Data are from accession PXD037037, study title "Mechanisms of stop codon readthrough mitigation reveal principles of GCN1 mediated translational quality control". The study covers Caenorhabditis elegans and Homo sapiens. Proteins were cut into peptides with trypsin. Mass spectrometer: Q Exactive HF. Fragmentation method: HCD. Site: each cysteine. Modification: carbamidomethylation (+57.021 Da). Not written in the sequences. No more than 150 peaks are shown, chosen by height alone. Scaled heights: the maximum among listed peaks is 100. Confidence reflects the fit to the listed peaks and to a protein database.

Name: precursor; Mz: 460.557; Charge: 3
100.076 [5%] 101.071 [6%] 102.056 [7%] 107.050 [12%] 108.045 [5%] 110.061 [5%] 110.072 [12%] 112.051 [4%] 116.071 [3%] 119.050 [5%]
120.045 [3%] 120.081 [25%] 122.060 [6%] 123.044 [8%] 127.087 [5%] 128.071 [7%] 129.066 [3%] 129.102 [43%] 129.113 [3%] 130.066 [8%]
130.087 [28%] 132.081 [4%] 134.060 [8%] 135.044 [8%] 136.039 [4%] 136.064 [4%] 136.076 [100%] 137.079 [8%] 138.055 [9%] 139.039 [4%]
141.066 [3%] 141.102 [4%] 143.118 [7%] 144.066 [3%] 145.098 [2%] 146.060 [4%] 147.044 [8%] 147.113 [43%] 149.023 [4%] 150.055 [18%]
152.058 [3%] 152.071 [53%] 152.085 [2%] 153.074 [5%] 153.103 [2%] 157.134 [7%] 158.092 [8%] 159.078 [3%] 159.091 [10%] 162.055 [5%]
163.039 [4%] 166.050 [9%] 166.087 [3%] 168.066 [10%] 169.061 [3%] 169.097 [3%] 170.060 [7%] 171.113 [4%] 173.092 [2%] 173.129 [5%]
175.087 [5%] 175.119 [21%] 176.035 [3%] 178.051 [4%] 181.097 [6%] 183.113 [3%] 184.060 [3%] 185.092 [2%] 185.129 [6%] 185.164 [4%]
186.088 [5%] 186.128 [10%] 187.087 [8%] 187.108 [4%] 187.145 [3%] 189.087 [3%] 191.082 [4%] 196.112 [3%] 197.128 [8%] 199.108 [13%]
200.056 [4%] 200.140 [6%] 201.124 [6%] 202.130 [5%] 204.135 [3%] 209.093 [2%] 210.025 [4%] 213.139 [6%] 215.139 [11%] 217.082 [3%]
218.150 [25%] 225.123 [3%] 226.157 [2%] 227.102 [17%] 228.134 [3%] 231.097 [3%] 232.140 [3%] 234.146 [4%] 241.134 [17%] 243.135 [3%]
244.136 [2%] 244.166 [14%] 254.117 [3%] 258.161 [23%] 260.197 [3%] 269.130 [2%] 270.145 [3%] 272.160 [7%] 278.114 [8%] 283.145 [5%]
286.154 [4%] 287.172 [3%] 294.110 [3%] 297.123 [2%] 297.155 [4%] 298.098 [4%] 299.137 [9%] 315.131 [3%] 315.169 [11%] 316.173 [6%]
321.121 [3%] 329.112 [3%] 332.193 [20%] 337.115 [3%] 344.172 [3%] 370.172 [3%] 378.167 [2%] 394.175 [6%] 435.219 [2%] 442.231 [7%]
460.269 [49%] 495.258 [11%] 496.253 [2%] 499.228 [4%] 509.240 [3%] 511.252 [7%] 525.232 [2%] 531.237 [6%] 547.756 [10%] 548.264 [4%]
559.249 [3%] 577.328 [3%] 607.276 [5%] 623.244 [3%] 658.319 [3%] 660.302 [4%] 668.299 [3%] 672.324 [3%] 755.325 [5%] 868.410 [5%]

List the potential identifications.
1. WVPEISHHCSK | high

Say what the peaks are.
147.113,y1
234.146,y2
394.175,y3
531.237,y4
668.299,y5
755.325,y6
378.167,y6++
868.410,y7
499.228,y8++
547.756,y9++
286.154,b2
129.102,y1-H2O
130.087,y1-NH3
258.161,a2
102.056,immonium E
110.072,immonium H
159.091,immonium W

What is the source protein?
Cell division control protein 42 homolog (cdc-42, Q05062, Caenorhabditis elegans), residues 97 to 107.

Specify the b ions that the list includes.
b2.

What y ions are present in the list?
y1, y2, y3, y4, y5, y6, y7, y8 and y9.

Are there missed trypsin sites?
It has none.